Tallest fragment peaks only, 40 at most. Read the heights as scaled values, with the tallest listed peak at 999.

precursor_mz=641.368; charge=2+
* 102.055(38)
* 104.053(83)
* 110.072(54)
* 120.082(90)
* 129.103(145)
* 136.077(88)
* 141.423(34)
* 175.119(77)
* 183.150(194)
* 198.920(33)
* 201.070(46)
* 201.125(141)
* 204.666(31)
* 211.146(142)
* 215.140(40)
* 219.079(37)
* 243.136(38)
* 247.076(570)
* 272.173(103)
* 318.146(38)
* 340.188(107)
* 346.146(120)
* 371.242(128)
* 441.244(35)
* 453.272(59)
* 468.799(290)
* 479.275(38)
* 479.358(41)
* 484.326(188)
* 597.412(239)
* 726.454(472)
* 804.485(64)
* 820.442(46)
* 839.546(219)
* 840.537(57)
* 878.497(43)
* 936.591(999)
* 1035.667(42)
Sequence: MDVPLELIVPR
Conf.: 99%
Mods: none; Share of listed intensity explained: 80%; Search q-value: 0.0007; Measured neutral mass: 1280.721 Da; Specificity: one end was not made by the enzyme; Stretches of unproven order: M1-D2
Explained peaks: [(102.06, "imm E"), (104.05, "imm M"), (175.12, "y1"), (183.15, "int. PL-CO"), (211.15, "int. PL"), (215.14, "int. LE-CO"), (219.08, "a2"), (243.14, "int. LE"), (247.08, "b2"), (272.17, "y2"), (340.19, "int. PLE"), (346.15, "b3"), (371.24, "y3"), (453.27, "int. PLEL"), (468.80, "y8(2+)"), (484.33, "y4"), (597.41, "y5"), (726.45, "y6"), (839.55, "y7"), (936.59, "y8"), (1035.67, "y9")]

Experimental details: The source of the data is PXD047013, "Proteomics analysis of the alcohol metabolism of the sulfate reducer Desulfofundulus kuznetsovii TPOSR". The sample was prepared from Desulfofundulus sp. TPOSR. Cell pellets sonicated in Tris-HCl, reduced (DTT), denatured (urea), alkylated (acrylamide), protein aggregation capture on magnetic beads, trypsin digestion, C8 cleanup; nanoLC C18 50 min gradient, Orbitrap Exploris 480 MS/MS, label-free quantification. Recorded for this sample: strain: TPOSR (DSM 110707); genome: GCF_011393055.1; material: cells; treatment: lactate (20 mM) as electron donor; time: mid-exponential phase. Enzyme: trypsin. The instrument in this experiment was Orbitrap Exploris 480; ions were fragmented by HCD.